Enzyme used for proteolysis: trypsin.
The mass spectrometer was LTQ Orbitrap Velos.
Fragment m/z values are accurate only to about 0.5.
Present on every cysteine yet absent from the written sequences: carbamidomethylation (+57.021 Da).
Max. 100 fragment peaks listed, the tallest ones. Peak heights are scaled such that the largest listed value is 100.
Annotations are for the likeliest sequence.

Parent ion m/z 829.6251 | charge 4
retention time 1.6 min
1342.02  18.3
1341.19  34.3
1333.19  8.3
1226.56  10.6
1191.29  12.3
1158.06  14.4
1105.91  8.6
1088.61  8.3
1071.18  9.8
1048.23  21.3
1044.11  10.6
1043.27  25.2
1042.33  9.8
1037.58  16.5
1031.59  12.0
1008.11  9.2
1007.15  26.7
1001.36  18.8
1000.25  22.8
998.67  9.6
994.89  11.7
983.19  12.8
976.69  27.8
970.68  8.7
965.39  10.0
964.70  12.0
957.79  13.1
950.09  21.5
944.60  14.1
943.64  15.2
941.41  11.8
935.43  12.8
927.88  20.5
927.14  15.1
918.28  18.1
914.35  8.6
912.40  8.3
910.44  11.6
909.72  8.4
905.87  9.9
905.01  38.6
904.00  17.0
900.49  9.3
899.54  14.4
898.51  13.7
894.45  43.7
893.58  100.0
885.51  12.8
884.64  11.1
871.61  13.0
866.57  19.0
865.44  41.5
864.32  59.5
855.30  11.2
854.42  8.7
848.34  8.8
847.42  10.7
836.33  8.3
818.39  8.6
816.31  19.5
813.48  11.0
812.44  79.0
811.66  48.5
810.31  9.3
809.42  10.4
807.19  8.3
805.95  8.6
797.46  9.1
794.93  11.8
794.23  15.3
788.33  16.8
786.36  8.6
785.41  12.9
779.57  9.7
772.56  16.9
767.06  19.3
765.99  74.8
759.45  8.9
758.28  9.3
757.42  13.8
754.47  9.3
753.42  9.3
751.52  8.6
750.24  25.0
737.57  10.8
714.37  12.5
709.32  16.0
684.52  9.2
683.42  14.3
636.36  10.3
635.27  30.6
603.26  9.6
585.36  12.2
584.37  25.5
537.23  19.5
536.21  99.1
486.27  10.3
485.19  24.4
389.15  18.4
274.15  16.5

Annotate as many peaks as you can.
274.15 is y2 +VR, 536.21 is y4 +FD, 635.27 is y5 +V, 750.24 is y6 +D, 864.32 is y7 +N, 935.43 is y8 +A, 893.58 is y15 2+, 950.09 is y16 2+ +I, 1007.15 is y17 2+ +N, 1071.18 is y18 2+ +Q, 1158.06 is y20 2+ +SS, 854.42 is b9, 765.99 is b15 2+, 905.01 is b17 2+ +YD, 1191.29 is b22 2+, 1226.56 is b23 2+ +A, 1341.19 is b25 2+ +ND, 389.15 is y3 or b4, 537.23 is y4 M+1, 636.36 is y5 M+1, 865.44 is y7 M+1

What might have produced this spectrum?
STEAGGSYTFSSQNIYDEVKDTANDVFDVR
ID confidence: 99%
Lower-ranked matches: -

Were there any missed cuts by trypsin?
1, namely after K20.

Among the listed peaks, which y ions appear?
y2, y4, y5, y6, y7, y8, y15, y16, y17, y18 and y20.

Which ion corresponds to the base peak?
m/z 893.58, ion y15 2+, the last 15 residues (YDEVKDTANDVFDVR), charge 2+.

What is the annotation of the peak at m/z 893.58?
It is y15 2+ at m/z 893.58: the last 15 residues (YDEVKDTANDVFDVR), charge 2+.